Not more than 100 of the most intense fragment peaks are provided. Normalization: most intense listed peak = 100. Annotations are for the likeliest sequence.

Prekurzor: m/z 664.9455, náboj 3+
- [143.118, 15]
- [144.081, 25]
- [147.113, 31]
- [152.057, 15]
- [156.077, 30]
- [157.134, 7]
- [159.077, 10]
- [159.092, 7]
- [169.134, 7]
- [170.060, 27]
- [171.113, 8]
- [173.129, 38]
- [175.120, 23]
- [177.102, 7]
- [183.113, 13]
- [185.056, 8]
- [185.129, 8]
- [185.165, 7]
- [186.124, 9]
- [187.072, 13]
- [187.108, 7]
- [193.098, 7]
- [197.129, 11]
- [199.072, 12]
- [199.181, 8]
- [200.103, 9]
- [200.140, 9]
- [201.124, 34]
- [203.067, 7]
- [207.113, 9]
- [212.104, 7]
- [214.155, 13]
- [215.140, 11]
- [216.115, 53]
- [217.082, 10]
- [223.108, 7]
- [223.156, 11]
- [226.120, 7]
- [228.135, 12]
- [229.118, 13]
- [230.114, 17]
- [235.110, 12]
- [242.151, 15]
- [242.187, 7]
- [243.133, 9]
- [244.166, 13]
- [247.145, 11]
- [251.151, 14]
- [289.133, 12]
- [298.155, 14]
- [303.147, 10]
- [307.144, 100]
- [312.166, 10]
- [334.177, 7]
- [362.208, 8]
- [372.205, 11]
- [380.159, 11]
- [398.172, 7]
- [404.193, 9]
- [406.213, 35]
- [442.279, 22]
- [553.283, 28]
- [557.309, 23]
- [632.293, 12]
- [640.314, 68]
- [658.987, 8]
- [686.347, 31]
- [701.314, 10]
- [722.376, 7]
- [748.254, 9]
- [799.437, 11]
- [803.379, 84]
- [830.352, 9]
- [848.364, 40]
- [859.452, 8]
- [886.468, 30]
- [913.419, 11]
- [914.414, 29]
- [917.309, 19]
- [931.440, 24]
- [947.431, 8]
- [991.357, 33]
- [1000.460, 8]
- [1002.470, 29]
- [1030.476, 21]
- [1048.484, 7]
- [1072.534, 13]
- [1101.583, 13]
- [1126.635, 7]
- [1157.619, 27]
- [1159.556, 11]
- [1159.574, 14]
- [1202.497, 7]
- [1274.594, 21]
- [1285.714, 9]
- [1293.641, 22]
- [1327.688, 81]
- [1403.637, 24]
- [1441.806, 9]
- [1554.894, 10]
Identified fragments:
147.11	y1
307.14	y2
406.21	y3
553.28	y4
640.31	y5
803.38	y6
931.44	y7
1002.47	y8
372.21	b2
991.36	b7
289.13	y2-H2O
913.42	y7-H2O
914.41	y7-NH3
216.12	a1
334.18	int SFV
380.16	int YSF-H2O
398.17	int YSF
159.09	immonium W
Interpretation: [Carbamidomethyl]-WKDDNC[Carbamidomethyl]DAQYSFVC[Carbamidomethyl]K (25%); else WK[Carbamidomethyl]DDNC[Carbamidomethyl]DAQYSFVC[Carbamidomethyl]K (15%); else WKDDNC[Carbamidomethyl]D[Carbamidomethyl]AQYSFVC[Carbamidomethyl]K (10%); else WKDD[Carbamidomethyl]NC[Carbamidomethyl]DAQYSFVC[Carbamidomethyl]K (10%)
Measured neutral mass: 1991.815 Da

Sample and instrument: The sample is from Mus musculus. The digesting enzyme was trypsin. Analysis was carried out on timsTOF. Fragments with a clear isotope pattern were recalculated as singly charged ions.